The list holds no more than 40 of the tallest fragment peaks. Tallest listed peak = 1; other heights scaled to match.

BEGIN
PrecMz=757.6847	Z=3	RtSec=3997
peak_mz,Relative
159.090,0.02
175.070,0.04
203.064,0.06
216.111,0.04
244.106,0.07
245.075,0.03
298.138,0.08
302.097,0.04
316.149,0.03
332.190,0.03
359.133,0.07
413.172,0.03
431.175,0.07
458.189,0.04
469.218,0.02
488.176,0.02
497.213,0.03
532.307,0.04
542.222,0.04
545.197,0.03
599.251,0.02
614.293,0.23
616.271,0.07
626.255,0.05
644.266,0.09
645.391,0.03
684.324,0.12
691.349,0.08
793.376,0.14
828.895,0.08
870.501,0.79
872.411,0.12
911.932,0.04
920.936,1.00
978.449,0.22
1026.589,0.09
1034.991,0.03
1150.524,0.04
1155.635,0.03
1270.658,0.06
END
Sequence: DSLDPSAAFGGGSFRN[+0.9840]GGPSFAR [85%]; else something else [15%]
Modified residues: deamidation on N16
Molecular formula: C98H143N29O34
Error: -1.3 ppm
Share of listed intensity explained: 51%
Bond coverage: 8 of 22
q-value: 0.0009
Protein: Cell polarity protein (FGENESH: predicted gene_9.219, A0A0K3CK10)
Protein's organism: Rhodotorula toruloides
Measured neutral mass: 2270.032 Da
Order not fixed by the main ion series: D1-S2, A8-F9, G10-N16, G17-R23
Matched peaks: y7 = 691.35 | y14(2+) = 684.32 | y16(2+) = 793.38 | y17(2+) = 828.90 | y18(2+) = 872.41 | y19(2+) = 920.94 | y20(2+) = 978.45 | y21(2+) = 1034.99 | b2 = 203.06 | b3 = 316.15 | b4 = 431.18 | y19-18(2+) = 911.93 | b3-18 = 298.14 | a2 = 175.07

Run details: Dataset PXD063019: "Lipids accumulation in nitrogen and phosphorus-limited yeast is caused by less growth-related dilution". The study's record names Yarrowia lipolytica and Rhodotorula toruloides. Sample details: strain: IFO0880; material: cells; method: label-free data-dependent acquisition, Orbitrap Fusion Lumos. Cleaved with trypsin. Spectra were acquired by HCD fragmentation.